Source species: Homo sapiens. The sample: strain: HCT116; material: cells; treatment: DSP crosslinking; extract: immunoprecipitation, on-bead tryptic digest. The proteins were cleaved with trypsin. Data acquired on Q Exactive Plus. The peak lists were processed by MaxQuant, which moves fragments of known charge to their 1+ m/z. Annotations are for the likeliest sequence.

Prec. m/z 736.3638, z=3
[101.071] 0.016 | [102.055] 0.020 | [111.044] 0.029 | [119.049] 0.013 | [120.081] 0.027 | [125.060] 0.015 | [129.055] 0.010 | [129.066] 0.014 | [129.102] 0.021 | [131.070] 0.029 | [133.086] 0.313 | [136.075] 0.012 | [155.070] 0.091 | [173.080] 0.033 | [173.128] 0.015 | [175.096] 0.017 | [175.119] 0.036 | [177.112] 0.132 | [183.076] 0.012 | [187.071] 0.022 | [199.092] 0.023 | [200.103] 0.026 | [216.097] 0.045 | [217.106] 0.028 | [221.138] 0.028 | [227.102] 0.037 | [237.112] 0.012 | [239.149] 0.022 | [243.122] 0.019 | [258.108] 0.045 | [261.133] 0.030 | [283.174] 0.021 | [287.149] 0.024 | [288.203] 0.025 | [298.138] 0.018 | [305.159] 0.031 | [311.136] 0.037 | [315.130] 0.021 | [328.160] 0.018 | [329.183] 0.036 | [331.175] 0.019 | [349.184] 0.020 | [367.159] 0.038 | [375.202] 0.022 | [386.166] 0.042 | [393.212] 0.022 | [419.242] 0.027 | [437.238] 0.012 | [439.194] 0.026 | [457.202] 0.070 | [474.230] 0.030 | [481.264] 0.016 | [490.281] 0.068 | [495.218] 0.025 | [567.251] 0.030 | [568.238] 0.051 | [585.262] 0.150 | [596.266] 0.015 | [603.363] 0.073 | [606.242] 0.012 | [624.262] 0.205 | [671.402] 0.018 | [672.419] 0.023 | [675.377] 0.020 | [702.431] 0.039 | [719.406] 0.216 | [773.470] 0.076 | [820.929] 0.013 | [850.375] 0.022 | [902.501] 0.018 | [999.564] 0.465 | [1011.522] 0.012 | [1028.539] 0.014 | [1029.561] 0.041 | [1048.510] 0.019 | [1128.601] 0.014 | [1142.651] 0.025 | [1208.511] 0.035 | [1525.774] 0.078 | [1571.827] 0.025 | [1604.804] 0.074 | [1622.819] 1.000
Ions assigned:
101.071  a2
102.055  immonium E
129.066  b2
175.119  y1
187.071  int GE
200.103  int QA
227.102  int EP
258.108  b3
288.203  y2
298.138  int PEA
315.130  int GEQ
328.160  int QAQ
367.159  int PPGD
386.166  b4
419.242  y3
439.194  b5-H2O
457.202  b5
490.281  y4
495.218  int PPGDQ
567.251  b6-H2O
568.238  b6-NH3
585.262  b6
603.363  y5
624.262  int PPGDQE
702.431  y6
773.470  y7
999.564  y9
1128.601  y10
1208.511  b12
1525.774  y14
1604.804  y15-H2O
1622.819  y15
Ranked matches:
  AGEQAQPPGDQEPEAVLAMLR - 99%
Modified residues: none; Elemental formula: C93H151N27O33S; Theoretical neutral mass: 2206.0688 Da; Precursor error: +0.3 ppm; Matched intensity: 62%; Cleavages seen: 15 of 20; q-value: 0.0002; Species: Homo sapiens